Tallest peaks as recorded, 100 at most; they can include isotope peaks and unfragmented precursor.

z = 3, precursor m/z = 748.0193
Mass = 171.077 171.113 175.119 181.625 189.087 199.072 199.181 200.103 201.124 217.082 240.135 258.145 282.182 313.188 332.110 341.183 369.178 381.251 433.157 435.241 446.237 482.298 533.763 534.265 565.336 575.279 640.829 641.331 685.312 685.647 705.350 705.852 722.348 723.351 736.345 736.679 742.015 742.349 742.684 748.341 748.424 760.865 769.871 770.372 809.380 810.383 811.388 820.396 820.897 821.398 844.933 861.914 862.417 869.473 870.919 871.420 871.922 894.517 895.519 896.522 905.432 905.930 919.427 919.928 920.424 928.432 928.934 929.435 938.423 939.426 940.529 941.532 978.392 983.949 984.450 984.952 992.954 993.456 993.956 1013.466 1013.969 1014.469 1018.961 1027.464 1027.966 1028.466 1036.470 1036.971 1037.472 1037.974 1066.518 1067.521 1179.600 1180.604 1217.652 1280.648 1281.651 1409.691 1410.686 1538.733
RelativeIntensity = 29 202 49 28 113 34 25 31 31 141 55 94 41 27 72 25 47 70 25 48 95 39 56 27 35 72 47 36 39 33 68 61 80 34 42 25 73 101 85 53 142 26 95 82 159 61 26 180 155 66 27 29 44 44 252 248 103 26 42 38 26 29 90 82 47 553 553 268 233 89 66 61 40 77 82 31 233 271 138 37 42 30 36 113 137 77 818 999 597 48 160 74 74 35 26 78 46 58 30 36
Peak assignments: y_1 175.119, y_4 446.237, y_5 575.279, y_6 722.348, y_7 809.380, y_8 938.423, y_9 1066.518, y_9^2 533.763, y_10 1179.600, y_11 1280.648, y_11^2 640.829, y_12 1409.691, y_12^2 705.350, y_13 1538.733, y_13^2 769.871, y_14^2 820.396, y_15^2 870.919, y_16^2 928.432, y_17^2 992.954, y_18^2 1036.470, b_2 171.113, b_3 258.145, y_15-H2O^2 861.914, y_16-H2O^2 919.427, y_17-H2O^2 983.949, y_18-H2O^2 1027.464, b_3-H2O 240.135, b_4-H2O 369.178, parent-H2O^3 742.015, internal SE-CO 189.087, internal SE-H2O 199.072, internal LS 201.124, internal SE 217.082, internal SED 332.110, internal SEDT 433.157, y_9^2 isotope 534.265, y_11^2 isotope 641.331, y_12^2 isotope 705.852, y_6 isotope 723.351, parent-H2O^3 isotope 742.349, parent-H2O^3 2nd isotope 742.684, y_13^2 isotope 770.372, y_7 isotope 810.383, y_7 2nd isotope 811.388, y_14^2 isotope 820.897, y_14^2 2nd isotope 821.398, y_15-H2O^2 isotope 862.417, y_15^2 isotope 871.420, y_15^2 2nd isotope 871.922, y_16-H2O^2 isotope 919.928, y_16-H2O^2 2nd isotope 920.424, y_16^2 isotope 928.934, y_16^2 2nd isotope 929.435, y_8 isotope 939.426, y_17-H2O^2 isotope 984.450, y_17-H2O^2 2nd isotope 984.952, y_17^2 isotope 993.456, y_17^2 2nd isotope 993.956, y_18-H2O^2 isotope 1027.966, y_18-H2O^2 2nd isotope 1028.466, y_18^2 isotope 1036.971, y_18^2 2nd isotope 1037.472, y_18^2 3rd isotope 1037.974, y_9 isotope 1067.521, y_10 isotope 1180.604, y_11 isotope 1281.651, y_12 isotope 1410.686
Interpretation: GLSEDTTEETLKESFEGS(+27.99)VR (0.85)
Chemical formula: C93H148N24O40 | Error: +3.4 ppm | Bond coverage: 16 of 19 | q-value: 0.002 | Organism: Cricetulus griseus | Neutral mass: 2241.036 Da | Order taken from the database: G1-L2, G17-V19

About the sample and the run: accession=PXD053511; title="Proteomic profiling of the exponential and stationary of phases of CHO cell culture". Sample origin: Cricetulus griseus. Proteins were digested with trypsin. Instrument used: Orbitrap Eclipse. Fragmentation used: HCD.